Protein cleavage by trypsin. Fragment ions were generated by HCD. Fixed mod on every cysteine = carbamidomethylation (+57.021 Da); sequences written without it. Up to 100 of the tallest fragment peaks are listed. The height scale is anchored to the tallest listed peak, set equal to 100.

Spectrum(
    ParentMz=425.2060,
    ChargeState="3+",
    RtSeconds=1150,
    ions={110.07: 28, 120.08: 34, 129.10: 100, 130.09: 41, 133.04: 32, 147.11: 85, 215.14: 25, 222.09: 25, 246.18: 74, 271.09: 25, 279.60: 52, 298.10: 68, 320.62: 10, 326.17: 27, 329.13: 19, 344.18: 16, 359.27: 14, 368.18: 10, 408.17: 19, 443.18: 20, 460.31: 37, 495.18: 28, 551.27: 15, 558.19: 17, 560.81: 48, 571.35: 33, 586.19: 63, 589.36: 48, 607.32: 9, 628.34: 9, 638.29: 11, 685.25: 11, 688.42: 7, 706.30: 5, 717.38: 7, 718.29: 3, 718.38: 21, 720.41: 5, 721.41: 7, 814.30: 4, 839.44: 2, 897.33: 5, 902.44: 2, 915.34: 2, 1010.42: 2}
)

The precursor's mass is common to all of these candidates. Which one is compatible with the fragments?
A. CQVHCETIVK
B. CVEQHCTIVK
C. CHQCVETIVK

The answer is C.

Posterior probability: 99%
Fragment matches: 110.07 [immonium H] | 129.10 [y1-H2O+] | 130.09 [y1-NH3+] | 133.04 [a1+] | 147.11 [y1+] | 215.14 [int(TI)] | 246.18 [y2+] | 298.10 [b2+] | 326.17 [int(ETI-H2O)] | 344.18 [int(ETI)] | 359.27 [y3+] | 460.31 [y4+] | 558.19 [a4+] | 571.35 [y5-H2O+] | 586.19 [b4+] | 589.36 [y5+] | 685.25 [b5+] | 688.42 [y6+] | 814.30 [b6+] | 897.33 [b7-H2O+] | 915.34 [b7+] | 1010.42 [b8-H2O+]